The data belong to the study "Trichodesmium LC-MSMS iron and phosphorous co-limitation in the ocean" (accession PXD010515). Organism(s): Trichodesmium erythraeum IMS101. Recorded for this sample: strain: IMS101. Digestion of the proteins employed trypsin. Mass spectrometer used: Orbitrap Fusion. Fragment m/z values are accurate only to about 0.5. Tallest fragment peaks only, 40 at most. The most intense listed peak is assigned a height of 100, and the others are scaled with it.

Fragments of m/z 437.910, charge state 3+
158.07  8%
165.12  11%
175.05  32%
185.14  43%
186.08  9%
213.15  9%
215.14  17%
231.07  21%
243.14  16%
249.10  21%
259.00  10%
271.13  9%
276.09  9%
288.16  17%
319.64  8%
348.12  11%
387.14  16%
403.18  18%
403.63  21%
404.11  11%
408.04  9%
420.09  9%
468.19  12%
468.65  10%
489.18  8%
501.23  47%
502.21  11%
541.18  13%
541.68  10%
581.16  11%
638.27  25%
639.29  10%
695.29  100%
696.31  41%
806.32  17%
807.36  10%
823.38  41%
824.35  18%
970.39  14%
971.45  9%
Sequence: VLEFQGHNVLR
Assignment confidence: very high, 99%
Chemical formula: C59H94N18O16
Bonds covered: 9 of 10
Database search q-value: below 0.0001
Source protein: Arginine--tRNA ligase (argS, Q10XL4)
Protein positions: 149-159
Protein's organism: Trichodesmium erythraeum
Identified fragments: 158.07 y(1)-NH3, 175.05 y(1), 185.14 a(2), 213.15 b(2), 271.13 y(2)-NH3, 288.16 y(2), 319.64 y(5) 2+, 348.12 y(6) 2+, 387.14 y(3), 489.18 b(4), 501.23 y(4), 502.21 y(4) iso1, 541.18 y(9)-H2O 2+, 638.27 y(5), 639.29 y(5) iso1, 695.29 y(6), 696.31 y(6) iso1, 806.32 y(7)-NH3, 807.36 y(7)-NH3 iso1, 823.38 y(7), 824.35 y(7) iso1, 970.39 y(8), 971.45 y(8) iso1